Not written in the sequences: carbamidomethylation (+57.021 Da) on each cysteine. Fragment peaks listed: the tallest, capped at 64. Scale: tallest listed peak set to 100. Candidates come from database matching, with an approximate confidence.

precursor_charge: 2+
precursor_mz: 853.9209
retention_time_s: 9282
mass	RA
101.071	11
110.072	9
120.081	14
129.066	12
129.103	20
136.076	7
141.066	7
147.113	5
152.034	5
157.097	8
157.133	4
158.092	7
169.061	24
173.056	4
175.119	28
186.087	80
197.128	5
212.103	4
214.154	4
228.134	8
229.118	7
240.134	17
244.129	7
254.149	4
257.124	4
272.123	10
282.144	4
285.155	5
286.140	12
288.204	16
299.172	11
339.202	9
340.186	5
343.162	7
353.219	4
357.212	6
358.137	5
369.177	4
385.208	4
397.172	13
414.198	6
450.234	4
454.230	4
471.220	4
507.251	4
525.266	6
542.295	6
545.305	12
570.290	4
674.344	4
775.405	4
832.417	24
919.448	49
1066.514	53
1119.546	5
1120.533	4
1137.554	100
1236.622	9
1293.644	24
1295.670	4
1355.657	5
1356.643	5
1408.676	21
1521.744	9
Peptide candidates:
1) GQLDGVAFSGTEQELR - firm, 99%
Molecular formula: C72H115N21O27
Calculated mass: 1705.8271 Da
Precursor error: +0.1 ppm
Intensity explained: 79%
Backbone bonds with an ion: 12 of 15
Protein match: Tol-Pal system protein TolB (tolB, Q7WFN4)
Assigned peaks:
y10	1137.554
b2	186.087
y9	1066.514
y8	919.448
y1	175.119
y7	832.417
b2-NH3	169.061
y12	1293.644
y13	1408.676
int(GV-CO)	129.103
y2	288.204
F immonium	120.081
b4-NH3	397.172
int(LDG)	286.140
y4	545.305
Q immonium	101.071
b3	299.172
int(DGV)	272.123
y11	1236.622
y14	1521.744
int(GV)	157.097
int(GVA)	228.134
int(LD)	229.118
int(DGVA)	343.162
a2	158.092
b4	414.198
a6	542.295
y10-H2O	1119.546
y5	674.344
b3-NH3	282.144
y10-NH3	1120.533
int(DG)	173.056
b5	471.220
b6	570.290
int(LDGV)	385.208

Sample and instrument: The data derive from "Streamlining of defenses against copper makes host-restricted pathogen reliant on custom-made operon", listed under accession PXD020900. Sample origin: Bordetella bronchiseptica. Experimental condition: material: cells; medium: Stainer-Scholte medium. The protein sample was treated with trypsin for digestion. What were the spectra measured on? Q Exactive.